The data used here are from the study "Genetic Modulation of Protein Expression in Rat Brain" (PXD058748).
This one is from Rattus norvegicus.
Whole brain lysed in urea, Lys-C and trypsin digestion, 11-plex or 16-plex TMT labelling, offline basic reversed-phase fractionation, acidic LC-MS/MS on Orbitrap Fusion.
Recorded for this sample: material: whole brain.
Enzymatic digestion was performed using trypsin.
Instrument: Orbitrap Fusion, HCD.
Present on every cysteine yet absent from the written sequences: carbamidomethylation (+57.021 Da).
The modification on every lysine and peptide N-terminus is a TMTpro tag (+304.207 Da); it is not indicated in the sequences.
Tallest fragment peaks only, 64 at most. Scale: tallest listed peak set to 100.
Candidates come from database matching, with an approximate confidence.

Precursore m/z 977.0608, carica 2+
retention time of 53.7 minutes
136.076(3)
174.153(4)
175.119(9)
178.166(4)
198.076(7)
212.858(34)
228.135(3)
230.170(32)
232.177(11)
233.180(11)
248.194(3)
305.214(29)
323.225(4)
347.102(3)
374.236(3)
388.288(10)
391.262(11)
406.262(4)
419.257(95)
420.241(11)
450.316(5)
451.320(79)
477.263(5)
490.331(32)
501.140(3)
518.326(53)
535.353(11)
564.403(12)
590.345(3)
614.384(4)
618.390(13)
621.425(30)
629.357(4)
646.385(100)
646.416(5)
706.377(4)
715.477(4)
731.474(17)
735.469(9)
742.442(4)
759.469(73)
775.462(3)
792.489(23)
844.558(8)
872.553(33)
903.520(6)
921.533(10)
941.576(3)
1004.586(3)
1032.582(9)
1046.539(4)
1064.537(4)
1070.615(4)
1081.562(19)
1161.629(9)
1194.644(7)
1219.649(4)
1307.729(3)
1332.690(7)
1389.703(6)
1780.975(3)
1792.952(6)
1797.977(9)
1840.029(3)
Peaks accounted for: 228.135 (int(VQ)) | 305.214 (tag ion) | 347.102 (int(CEG)) | 391.262 (a1) | 419.257 (b1) | 451.320 (y1) | 490.331 (a2) | 518.326 (b2) | 564.403 (y2) | 618.390 (a3) | 621.425 (y3) | 629.357 (b3-NH3) | 646.385 (b3) | 731.474 (a4) | 735.469 (y4) | 742.442 (b4-NH3) | 759.469 (b4) | 775.462 (y5-NH3) | 792.489 (y5) | 844.558 (a5) | 872.553 (b5) | 903.520 (y6-H2O) | 921.533 (y6) | 1004.586 (a6) | 1032.582 (b6) | 1064.537 (y7-NH3) | 1081.562 (y7) | 1161.629 (b7) | 1194.644 (y8) | 1307.729 (y9) | 1332.690 (b9) | 1389.703 (b10)
Rank 1: NVQLICEGNGLK
How sure: 99%
Modifications: only the fixed ones
Calculated mass: 1952.1010 Da
Mass error: +3.1 ppm
Share of listed intensity explained: 76%
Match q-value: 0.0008
Neutral mass: 1952.107 Da
Order taken from the database: none